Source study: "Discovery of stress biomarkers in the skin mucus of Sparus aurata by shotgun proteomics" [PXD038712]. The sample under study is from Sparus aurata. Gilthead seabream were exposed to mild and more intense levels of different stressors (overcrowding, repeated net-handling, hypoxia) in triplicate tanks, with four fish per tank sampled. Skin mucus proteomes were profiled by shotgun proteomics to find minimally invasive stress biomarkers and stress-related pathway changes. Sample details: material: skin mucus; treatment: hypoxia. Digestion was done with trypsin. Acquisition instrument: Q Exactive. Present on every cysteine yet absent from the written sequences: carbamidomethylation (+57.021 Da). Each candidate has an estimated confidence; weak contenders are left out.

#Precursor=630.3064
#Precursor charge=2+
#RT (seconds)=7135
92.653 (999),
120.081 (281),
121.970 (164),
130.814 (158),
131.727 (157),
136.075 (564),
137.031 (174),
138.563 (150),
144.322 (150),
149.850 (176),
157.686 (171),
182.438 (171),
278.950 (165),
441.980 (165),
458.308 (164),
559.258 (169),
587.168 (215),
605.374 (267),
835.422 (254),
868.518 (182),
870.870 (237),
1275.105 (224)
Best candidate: GGYFDDFGIIR (prob. 90%)
Formula: C59H82N14O17
Theoretical neutral mass: 1258.5982 Da
From protein: Glucose-6-phosphate 1-dehydrogenase (G6PD, A0A671W2T6)
Stretches of unproven order: G1-F4, G8-R11
Fragment assignments:
y4+	458.308
y5+ +F	605.374
y7+ +DD	835.422
F immonium	120.081
Y immonium	136.075